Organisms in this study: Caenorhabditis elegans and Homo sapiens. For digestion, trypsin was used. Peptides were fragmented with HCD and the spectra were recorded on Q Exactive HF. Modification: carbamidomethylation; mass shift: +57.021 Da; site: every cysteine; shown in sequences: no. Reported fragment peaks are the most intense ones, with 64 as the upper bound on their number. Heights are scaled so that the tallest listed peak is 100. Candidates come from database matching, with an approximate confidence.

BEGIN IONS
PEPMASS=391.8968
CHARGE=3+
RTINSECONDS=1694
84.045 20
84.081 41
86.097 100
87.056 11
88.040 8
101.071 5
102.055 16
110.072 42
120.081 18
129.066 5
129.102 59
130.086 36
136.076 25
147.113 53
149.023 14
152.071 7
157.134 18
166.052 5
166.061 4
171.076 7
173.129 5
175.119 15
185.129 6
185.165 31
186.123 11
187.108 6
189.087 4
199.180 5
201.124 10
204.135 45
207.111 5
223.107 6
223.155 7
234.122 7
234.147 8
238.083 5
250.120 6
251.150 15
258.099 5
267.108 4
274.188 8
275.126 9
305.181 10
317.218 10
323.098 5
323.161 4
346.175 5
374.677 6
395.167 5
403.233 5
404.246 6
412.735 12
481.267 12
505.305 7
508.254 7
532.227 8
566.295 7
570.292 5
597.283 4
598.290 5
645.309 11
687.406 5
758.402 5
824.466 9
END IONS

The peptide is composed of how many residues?
10 amino acid residues.

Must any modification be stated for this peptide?
No reportable modification.

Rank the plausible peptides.
VLHHEQLIGK, 99%

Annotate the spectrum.
| m/z | ion |
|---|---|
| 147.113 | y1 |
| 204.135 | y2 |
| 317.218 | y3 |
| 687.406 | y6 |
| 824.466 | y7 |
| 412.735 | y7++ |
| 481.267 | y8++ |
| 129.102 | y1-H2O |
| 130.086 | y1-NH3 |
| 186.123 | y2-H2O |
| 187.108 | y2-NH3 |
| 185.165 | a2 |
| 223.155 | int. LH-CO |
| 251.150 | int. LH |
| 267.108 | int. HE |
| 275.126 | int. HH |
| 395.167 | int. HEQ |
| 508.254 | int. HEQL |
| 532.227 | int. HHEQ |
| 84.045 | imm E-H2O |
| 84.081 | imm K-NH3 |
| 86.097 | imm L/I |
| 101.071 | imm Q |
| 102.055 | imm E |
| 110.072 | imm H |

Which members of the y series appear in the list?
y1, y2, y3, y6, y7 and y8.

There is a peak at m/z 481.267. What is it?
m/z 481.267 is assigned as y8++, that is, the last 8 residues (HHEQLIGK), charge 2+.

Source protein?
Protein-tyrosine sulfotransferase A (tpst-1, O77081, Caenorhabditis elegans), residues 265 to 274.

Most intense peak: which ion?
Identity of m/z 86.097: imm L/I - the immonium ion of leucine or isoleucine.